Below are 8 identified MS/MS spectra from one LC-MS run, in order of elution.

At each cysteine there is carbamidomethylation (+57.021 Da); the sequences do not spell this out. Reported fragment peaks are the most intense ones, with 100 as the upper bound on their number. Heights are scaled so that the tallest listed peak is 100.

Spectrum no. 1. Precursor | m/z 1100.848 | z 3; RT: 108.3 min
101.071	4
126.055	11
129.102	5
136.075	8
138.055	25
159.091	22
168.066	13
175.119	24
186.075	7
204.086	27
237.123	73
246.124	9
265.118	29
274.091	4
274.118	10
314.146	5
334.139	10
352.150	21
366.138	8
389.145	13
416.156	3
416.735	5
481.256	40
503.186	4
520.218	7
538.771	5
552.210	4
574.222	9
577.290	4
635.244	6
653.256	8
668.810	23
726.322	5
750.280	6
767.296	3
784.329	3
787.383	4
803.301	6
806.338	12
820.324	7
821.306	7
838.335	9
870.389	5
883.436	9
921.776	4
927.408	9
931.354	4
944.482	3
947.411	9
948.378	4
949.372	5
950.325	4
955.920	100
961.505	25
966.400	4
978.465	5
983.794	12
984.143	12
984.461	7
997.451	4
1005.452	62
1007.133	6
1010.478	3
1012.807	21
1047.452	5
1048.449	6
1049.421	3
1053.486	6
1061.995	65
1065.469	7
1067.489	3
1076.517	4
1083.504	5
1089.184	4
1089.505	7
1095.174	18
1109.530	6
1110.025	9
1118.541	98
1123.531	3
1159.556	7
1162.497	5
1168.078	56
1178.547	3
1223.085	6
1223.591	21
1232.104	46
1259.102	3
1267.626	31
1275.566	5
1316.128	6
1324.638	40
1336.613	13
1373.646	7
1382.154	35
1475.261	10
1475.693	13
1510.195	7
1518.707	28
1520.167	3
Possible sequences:
1. TYSWDNAQVLLVGNKCDMEDERVVSSER (99%)
Peak annotations: Imm-Q at 101.071; Imm-Y at 136.075; Imm-W at 159.091; y1 at 175.119; a2 at 237.123; SW-28 internal at 246.124; b2 at 265.118; SW internal at 274.118; NAQ internal at 314.146; b3-18 at 334.139; b3 at 352.150; SWD internal at 389.145; WDN internal at 416.156; y7(2+) at 416.735; y8(2+) at 481.256; SWDN internal at 503.186; b4-18 at 520.218; y9(2+) at 538.771; YSWD internal at 552.210; y5 at 577.290; b5-18 at 635.244; b5 at 653.256; y11(2+) at 668.810; y12(2+) at 726.322; b6 at 767.296; y13(2+) at 806.338; b7-18 at 820.324; b7-17 at 821.306; b7 at 838.335; y14(2+) at 870.389; y15(2+) at 927.408; y8-17 at 944.482; y16-17(2+) at 947.411; b8-18 at 948.378; b8-17 at 949.372; y16(2+) at 955.920; y8 at 961.505; b8 at 966.400; y25(3+) at 983.794; y17(2+) at 1005.452; y26(3+) at 1012.807; b9-18 at 1047.452; y18-17(2+) at 1053.486; y18(2+) at 1061.995; b9 at 1065.469; parent-17(3+) at 1095.174; y19-18(2+) at 1109.530; y19-17(2+) at 1110.025; y19(2+) at 1118.541; y20-17(2+) at 1159.556; y20(2+) at 1168.078; b10 at 1178.547; y21-18(2+) at 1223.085; y21-17(2+) at 1223.591; y21(2+) at 1232.104; y22-17(2+) at 1259.102; y22(2+) at 1267.626; y23-17(2+) at 1316.128; y23(2+) at 1324.638; y11 at 1336.613; y24-17(2+) at 1373.646; y24(2+) at 1382.154; y26-17(2+) at 1510.195; y26(2+) at 1518.707

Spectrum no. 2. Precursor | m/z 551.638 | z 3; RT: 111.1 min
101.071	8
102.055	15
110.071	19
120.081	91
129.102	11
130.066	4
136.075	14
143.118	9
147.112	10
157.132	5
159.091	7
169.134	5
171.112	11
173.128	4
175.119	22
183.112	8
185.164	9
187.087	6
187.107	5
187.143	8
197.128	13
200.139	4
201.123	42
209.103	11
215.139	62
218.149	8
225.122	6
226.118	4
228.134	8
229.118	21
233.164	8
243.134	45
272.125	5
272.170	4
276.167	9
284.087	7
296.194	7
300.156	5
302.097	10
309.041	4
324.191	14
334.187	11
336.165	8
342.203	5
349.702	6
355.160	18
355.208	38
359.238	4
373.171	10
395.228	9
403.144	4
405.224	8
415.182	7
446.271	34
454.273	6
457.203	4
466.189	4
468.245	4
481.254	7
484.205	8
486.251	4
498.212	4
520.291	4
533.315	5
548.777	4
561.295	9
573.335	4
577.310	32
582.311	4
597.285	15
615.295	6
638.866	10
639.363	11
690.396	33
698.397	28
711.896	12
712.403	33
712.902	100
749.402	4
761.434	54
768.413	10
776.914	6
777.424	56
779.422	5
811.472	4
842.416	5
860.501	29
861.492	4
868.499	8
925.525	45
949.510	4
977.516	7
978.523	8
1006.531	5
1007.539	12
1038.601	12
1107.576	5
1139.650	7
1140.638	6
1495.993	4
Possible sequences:
1. IEGDVTLGGLFPVHAK (99%)
Peak annotations: Imm-E at 102.055; Imm-H at 110.071; Imm-F at 120.081; y1-18 at 129.102; y1 at 147.112; y2-18 at 200.139; y2-17 at 201.123; a2 at 215.139; y2 at 218.149; b2-18 at 225.122; LGG internal at 228.134; b2 at 243.134; y5(2+) at 276.167; EGD-18 internal at 284.087; b3 at 300.156; EGD internal at 302.097; PVH internal at 334.187; y6(2+) at 349.702; y3 at 355.208; GDVT internal at 373.171; PVHA internal at 405.224; b4 at 415.182; y4 at 454.273; FPVH internal at 481.254; b6-18 at 597.285; b6 at 615.295; y6 at 698.397; y7 at 811.472; b9 at 842.416; y8 at 868.499; y9 at 925.525; y10 at 1038.601; y11 at 1139.650

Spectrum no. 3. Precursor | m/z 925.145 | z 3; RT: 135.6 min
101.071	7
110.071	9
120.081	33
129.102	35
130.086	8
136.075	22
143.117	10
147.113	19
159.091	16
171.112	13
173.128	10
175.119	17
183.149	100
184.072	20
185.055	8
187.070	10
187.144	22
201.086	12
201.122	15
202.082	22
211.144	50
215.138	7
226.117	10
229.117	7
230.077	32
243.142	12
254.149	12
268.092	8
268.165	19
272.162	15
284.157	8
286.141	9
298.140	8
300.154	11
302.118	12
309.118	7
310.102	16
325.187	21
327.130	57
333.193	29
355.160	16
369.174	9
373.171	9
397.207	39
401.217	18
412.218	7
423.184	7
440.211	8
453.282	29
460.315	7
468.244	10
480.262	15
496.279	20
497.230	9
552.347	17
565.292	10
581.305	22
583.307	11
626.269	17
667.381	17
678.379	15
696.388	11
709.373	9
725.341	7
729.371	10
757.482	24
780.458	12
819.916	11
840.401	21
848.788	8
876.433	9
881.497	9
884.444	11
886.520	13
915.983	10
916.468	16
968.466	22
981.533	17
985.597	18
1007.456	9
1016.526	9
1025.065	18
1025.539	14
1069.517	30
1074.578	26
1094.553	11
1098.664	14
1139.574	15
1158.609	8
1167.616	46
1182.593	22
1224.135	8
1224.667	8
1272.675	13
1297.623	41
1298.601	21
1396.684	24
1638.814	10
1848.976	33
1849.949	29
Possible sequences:
1. NDPIGEVSIPLNKVDLTQMQTFWK (99%)
Peak annotations: Imm-Q at 101.071; Imm-F at 120.081; y1-18 at 129.102; y1-17 at 130.086; IG-28 internal at 143.117; y1 at 147.113; Imm-W at 159.091; IG internal at 171.112; SI-28 internal at 173.128; PI-28 internal at 183.149; GE internal at 187.070; LT-28 internal at 187.144; SI internal at 201.122; a2 at 202.082; PI internal at 211.144; LT internal at 215.138; EV internal at 229.117; b2 at 230.077; NK internal at 243.142; PIG internal at 268.165; GEV internal at 286.141; IGE internal at 300.154; b3-18 at 309.118; b3-17 at 310.102; PLN internal at 325.187; b3 at 327.130; y2 at 333.193; GEVS internal at 373.171; PIGE internal at 397.207; a4 at 412.218; b4-17 at 423.184; b4 at 440.211; PLNK internal at 453.282; y3 at 480.262; PIGEV internal at 496.279; b5 at 497.230; PLNKV internal at 552.347; y4 at 581.305; PIGEVS internal at 583.307; b6 at 626.269; PLNKVD internal at 667.381; y5 at 709.373; b7 at 725.341; y13(2+) at 819.916; y6 at 840.401; y22(3+) at 848.788; y15-18(2+) at 915.983; y15-17(2+) at 916.468; y7 at 968.466; y16(2+) at 981.533; y17-17(2+) at 1016.526; y17(2+) at 1025.065; y8 at 1069.517; y18(2+) at 1074.578; y20-18(2+) at 1158.609; y20(2+) at 1167.616; y9 at 1182.593; y21(2+) at 1224.135; y22(2+) at 1272.675; y10 at 1297.623; y11 at 1396.684; y13 at 1638.814; y15 at 1848.976

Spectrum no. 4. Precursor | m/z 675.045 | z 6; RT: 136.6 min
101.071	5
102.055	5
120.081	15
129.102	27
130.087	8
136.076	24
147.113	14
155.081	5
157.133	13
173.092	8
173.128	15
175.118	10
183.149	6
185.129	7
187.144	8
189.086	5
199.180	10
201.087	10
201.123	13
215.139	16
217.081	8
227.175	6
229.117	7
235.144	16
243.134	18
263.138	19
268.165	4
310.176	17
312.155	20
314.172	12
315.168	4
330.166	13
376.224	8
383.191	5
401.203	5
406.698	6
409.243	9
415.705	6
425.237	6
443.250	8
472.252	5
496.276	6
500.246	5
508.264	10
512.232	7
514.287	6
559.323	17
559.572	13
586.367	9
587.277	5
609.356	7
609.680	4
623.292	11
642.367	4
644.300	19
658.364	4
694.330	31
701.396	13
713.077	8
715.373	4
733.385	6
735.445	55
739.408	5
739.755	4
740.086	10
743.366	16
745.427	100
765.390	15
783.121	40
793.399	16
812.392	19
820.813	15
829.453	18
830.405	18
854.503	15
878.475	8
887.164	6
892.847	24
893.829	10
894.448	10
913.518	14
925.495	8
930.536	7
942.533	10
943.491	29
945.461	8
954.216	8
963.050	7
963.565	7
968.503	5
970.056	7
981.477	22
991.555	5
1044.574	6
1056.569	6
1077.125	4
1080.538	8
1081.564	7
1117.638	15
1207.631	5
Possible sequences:
1. KEGNASGVSLLEALDTILPPTRPTDKPLRLPLQDVYK (99%)
Peak annotations: Imm-Q at 101.071; Imm-E at 102.055; y1-18 at 129.102; y1-17 at 130.087; Imm-Y at 136.076; y1 at 147.113; AL-28 internal at 157.133; EA-28 internal at 173.092; SL-28 internal at 173.128; AL internal at 185.129; TI-28 internal at 187.144; DT-28 internal at 189.086; LL-28 internal at 199.180; EA internal at 201.087; SL internal at 201.123; TI internal at 215.139; DT internal at 217.081; LL internal at 227.175; LD internal at 229.117; VY-28 internal at 235.144; LE internal at 243.134; VY internal at 263.138; y2 at 310.176; LDT-18 internal at 312.155; LEA internal at 314.172; b3 at 315.168; LDT internal at 330.166; ALDT internal at 401.203; b9-18(2+) at 406.698; y3 at 409.243; b9(2+) at 415.705; SLLE internal at 443.250; b10(2+) at 472.252; b5 at 500.246; b6 at 587.277; b7 at 644.300; y18(3+) at 713.077; a8 at 715.373; y12(2+) at 735.445; b8 at 743.366; y19(3+) at 745.427; y20(3+) at 783.121; b16(2+) at 793.399; b9-18 at 812.392; y21(3+) at 820.813; b9 at 830.405; y22(3+) at 854.503; y23(3+) at 892.847; y24(3+) at 930.536; b10 at 943.491; y25(3+) at 954.216; y16(2+) at 970.056; b11 at 1056.569; y19(2+) at 1117.638

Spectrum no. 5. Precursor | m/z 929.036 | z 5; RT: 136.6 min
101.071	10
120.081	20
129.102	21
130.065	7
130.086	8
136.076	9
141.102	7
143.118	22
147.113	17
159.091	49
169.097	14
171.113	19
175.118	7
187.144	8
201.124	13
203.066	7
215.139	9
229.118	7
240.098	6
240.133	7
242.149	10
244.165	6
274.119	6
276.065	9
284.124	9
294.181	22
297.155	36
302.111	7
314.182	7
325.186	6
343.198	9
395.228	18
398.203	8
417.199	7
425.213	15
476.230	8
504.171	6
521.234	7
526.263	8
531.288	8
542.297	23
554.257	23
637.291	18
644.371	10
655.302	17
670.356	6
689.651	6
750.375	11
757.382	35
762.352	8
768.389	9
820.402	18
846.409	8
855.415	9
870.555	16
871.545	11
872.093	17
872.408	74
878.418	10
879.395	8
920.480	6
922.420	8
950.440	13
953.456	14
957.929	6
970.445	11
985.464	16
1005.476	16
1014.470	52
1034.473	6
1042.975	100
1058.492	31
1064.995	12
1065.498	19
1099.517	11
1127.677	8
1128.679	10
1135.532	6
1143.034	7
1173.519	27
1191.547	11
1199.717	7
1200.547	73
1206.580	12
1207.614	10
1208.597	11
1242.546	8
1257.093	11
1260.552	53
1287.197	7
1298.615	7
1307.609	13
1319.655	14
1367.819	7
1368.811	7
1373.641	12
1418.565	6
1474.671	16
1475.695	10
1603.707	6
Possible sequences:
1. GLATFCLDKEALKDEYDDLSDLTPAQQETLSDWDSQFTFK (99%)
Peak annotations: Imm-Q at 101.071; Imm-F at 120.081; y1-18 at 129.102; y1-17 at 130.086; Imm-Y at 136.076; PA-28 internal at 141.102; a2 at 143.118; y1 at 147.113; Imm-W at 159.091; PA internal at 169.097; b2 at 171.113; LT-28 internal at 187.144; LS internal at 201.124; SD internal at 203.066; LT internal at 215.139; LD internal at 229.118; b3 at 242.149; CL internal at 274.119; y2 at 294.181; PAQ internal at 297.155; DW internal at 302.111; b4-18 at 325.186; b4 at 343.198; y3 at 395.228; TPAQ internal at 398.203; SDLT internal at 417.199; PAQQ internal at 425.213; SDWD internal at 504.171; y8-17(2+) at 521.234; y4 at 542.297; PAQQE internal at 554.257; PAQQET internal at 655.302; y5 at 670.356; y6 at 757.382; b20(3+) at 762.352; b15(2+) at 846.409; y7 at 872.408; b17(2+) at 985.464; y17(2+) at 1014.470; b18-17(2+) at 1034.473; b18(2+) at 1042.975; y8 at 1058.492; y18(2+) at 1064.995; y18(2+)+i at 1065.498; b19(2+) at 1099.517; b10 at 1135.532; b20(2+) at 1143.034; y9 at 1173.519; b21-18(2+) at 1191.547; b21(2+) at 1200.547; b11 at 1206.580; y10-18 at 1242.546; b22(2+) at 1257.093; y10 at 1260.552; b23-18(2+) at 1298.615; b23(2+) at 1307.609; b12 at 1319.655; y11 at 1373.641; y12 at 1474.671

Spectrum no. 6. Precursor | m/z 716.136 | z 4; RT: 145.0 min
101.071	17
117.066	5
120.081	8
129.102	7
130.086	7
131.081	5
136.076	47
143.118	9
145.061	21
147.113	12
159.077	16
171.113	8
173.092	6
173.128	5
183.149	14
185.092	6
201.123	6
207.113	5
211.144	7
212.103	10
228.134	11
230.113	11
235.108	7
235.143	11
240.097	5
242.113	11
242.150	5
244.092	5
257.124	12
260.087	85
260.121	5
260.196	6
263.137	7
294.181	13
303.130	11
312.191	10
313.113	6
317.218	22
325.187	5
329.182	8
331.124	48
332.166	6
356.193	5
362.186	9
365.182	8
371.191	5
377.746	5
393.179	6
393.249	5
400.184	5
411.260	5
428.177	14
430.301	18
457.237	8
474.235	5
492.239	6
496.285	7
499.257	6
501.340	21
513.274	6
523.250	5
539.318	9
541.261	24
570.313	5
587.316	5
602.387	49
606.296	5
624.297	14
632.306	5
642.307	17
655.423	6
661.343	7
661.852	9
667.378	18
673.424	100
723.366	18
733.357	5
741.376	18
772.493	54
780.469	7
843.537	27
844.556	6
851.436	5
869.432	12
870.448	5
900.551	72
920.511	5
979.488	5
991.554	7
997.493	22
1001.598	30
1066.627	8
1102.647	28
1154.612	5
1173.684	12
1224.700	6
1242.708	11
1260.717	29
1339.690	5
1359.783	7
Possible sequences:
1. SGDAPITVQQLGTAYVSATTGAVATALGLK (99%)
Peak annotations: Imm-Q at 101.071; a2 at 117.066; y1-18 at 129.102; y1-17 at 130.086; GT-28 internal at 131.081; Imm-Y at 136.076; LG-28 internal at 143.118; b2 at 145.061; y1 at 147.113; GT internal at 159.077; LG internal at 171.113; TA internal at 173.092; TV-28 internal at 173.128; PI-28 internal at 183.149; TV internal at 201.123; AY-28 internal at 207.113; PI internal at 211.144; GTA-18 internal at 212.103; VQ internal at 228.134; GTA internal at 230.113; AY internal at 235.108; YV-28 internal at 235.143; QL internal at 242.150; GDA internal at 244.092; QQ internal at 257.124; b3 at 260.087; y2 at 260.196; YV internal at 263.137; PIT-18 internal at 294.181; a4 at 303.130; PIT internal at 312.191; b4-18 at 313.113; y3 at 317.218; TVQ internal at 329.182; b4 at 331.124; VQQ internal at 356.193; y8-18(2+) at 377.746; GTAY internal at 393.179; a5 at 400.184; PITV internal at 411.260; b5 at 428.177; y4 at 430.301; TVQQ internal at 457.237; y5 at 501.340; b6-18 at 523.250; PITVQ internal at 539.318; b6 at 541.261; y6 at 602.387; b7-18 at 624.297; b7 at 642.307; PITVQQ internal at 667.378; y7 at 673.424; b8-18 at 723.366; b8 at 741.376; y8 at 772.493; y9 at 843.537; b9 at 869.432; y10 at 900.551; b10-18 at 979.488; b10 at 997.493; y11 at 1001.598; y12 at 1102.647; y13 at 1173.684; y14-18 at 1242.708; y14 at 1260.717; b14 at 1339.690; y15 at 1359.783

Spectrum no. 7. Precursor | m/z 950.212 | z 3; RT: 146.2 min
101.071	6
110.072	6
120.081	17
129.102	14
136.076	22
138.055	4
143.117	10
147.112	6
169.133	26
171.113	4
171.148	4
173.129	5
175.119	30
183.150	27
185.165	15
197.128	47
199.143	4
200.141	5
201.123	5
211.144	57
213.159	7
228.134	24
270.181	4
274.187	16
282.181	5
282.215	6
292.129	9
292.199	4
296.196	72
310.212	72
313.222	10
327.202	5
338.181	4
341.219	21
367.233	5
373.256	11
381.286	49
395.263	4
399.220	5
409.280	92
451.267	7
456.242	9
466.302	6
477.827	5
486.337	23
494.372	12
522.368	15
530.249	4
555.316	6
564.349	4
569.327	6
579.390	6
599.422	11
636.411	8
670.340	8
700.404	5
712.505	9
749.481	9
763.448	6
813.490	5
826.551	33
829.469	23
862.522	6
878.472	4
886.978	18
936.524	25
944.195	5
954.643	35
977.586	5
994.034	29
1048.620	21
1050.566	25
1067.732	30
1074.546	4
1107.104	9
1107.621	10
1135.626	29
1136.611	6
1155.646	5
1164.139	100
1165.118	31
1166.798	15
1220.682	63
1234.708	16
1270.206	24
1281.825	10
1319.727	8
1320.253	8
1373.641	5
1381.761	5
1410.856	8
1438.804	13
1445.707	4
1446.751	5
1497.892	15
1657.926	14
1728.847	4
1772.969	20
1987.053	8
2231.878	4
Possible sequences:
1. LPVVIGGLLDVDCSEDVIKNLILVVR (99%)
Peak annotations: IG-28 internal at 143.117; PV-28 internal at 169.133; IG internal at 171.113; VV-28 internal at 171.148; y1 at 175.119; a2 at 183.150; VI-28 internal at 185.165; PV internal at 197.128; VV internal at 199.143; NL-28 internal at 200.141; b2 at 211.144; VI internal at 213.159; NL internal at 228.134; VIG internal at 270.181; y2 at 274.187; a3 at 282.215; b3-18 at 292.199; PVV internal at 296.196; b3 at 310.212; VIGG internal at 327.202; NLI internal at 341.219; y3 at 373.256; a4 at 381.286; b4 at 409.280; PVVIG internal at 466.302; y8(2+) at 477.827; y4 at 486.337; a5 at 494.372; b5 at 522.368; b6 at 579.390; y5 at 599.422; b7 at 636.411; y6 at 712.505; b8 at 749.481; y7 at 826.551; y14(2+) at 829.469; y15-17(2+) at 878.472; y15(2+) at 886.978; y16(2+) at 936.524; parent-18(3+) at 944.195; y8 at 954.643; b10 at 977.586; y17(2+) at 994.034; y18(2+) at 1050.566; y9 at 1067.732; y19(2+) at 1107.104; y20(2+) at 1135.626; y21(2+) at 1164.139; y10 at 1166.798; y22(2+) at 1220.682; y23(2+) at 1270.206; y11 at 1281.825; y24(2+) at 1319.727; y12 at 1410.856; y13 at 1497.892; y14 at 1657.926; y15 at 1772.969; y17 at 1987.053

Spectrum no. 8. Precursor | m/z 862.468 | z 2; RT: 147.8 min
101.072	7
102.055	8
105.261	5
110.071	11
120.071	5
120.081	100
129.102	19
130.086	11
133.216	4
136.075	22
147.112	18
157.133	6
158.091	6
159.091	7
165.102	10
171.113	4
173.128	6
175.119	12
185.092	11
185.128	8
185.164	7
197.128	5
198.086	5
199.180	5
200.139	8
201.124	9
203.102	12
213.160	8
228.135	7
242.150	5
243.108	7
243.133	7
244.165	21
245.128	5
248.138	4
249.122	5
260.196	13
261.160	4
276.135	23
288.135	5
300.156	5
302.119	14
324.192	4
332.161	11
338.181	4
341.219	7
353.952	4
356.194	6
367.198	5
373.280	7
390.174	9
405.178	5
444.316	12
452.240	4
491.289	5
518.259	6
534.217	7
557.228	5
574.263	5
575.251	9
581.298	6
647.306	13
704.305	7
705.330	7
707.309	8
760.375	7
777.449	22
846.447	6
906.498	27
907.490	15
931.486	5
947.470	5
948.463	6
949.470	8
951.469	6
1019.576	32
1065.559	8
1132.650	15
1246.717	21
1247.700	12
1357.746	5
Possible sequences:
1. TTFQNLIEGFEALLK (99%)
Peak annotations: Imm-Q at 101.072; Imm-E at 102.055; Imm-F at 120.081; y1-18 at 129.102; y1-17 at 130.086; y1 at 147.112; AL-28 internal at 157.133; b2-18 at 185.092; AL internal at 185.128; NL-28 internal at 200.139; b2 at 203.102; NL internal at 228.135; QN internal at 243.108; IE internal at 243.133; FQ-28 internal at 248.138; TF internal at 249.122; y2 at 260.196; FQ internal at 276.135; IEG internal at 300.156; b3-18 at 332.161; NLI internal at 341.219; QNL internal at 356.194; y3 at 373.280; FQN internal at 390.174; GFEA internal at 405.178; y4 at 444.316; b5-18 at 574.263; y7 at 777.449; y8 at 906.498; y9 at 1019.576; y10 at 1132.650; y12-17 at 1357.746

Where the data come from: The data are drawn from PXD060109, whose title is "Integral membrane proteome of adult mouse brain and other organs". Sample organism: Mus musculus. The sample: genotype: wild type; material: forebrain; extract: integral membrane fraction (carbonate-extracted); time: adult. The sample was digested using trypsin.